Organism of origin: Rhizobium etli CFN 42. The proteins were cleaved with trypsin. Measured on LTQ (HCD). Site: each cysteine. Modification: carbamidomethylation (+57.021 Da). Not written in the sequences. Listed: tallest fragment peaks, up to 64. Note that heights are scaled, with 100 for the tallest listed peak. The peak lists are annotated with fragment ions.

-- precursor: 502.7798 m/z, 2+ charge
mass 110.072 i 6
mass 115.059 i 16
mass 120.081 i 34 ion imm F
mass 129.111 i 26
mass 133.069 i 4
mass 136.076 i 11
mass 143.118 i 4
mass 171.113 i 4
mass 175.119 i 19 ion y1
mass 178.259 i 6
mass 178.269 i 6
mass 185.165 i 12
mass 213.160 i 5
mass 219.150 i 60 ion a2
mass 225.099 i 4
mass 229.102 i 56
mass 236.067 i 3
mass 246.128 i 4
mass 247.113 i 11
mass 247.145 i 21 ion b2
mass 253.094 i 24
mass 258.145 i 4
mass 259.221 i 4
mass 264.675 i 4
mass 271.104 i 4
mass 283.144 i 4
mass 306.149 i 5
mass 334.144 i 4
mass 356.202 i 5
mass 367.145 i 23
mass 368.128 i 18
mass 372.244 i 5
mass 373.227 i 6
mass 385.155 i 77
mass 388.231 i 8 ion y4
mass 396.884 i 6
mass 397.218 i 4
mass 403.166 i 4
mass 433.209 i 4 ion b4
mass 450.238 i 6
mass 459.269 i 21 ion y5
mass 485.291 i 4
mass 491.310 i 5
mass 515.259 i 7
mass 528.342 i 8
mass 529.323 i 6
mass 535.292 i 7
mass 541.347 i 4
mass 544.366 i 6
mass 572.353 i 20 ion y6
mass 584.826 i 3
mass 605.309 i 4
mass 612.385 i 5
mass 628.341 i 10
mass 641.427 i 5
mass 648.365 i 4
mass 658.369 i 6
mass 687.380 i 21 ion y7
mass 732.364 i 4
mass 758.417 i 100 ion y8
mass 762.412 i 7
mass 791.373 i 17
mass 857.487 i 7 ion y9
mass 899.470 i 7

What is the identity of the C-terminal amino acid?
Arginine [R].

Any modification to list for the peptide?
The answer is no.

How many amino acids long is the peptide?
The peptide has 10 residues.

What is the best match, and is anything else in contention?
FVADIAAAAR
Confidence: firm, 99%

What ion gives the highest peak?
The peak at m/z 758.417 is assigned to y8, which represents the last 8 residues (ADIAAAAR), charge 1+.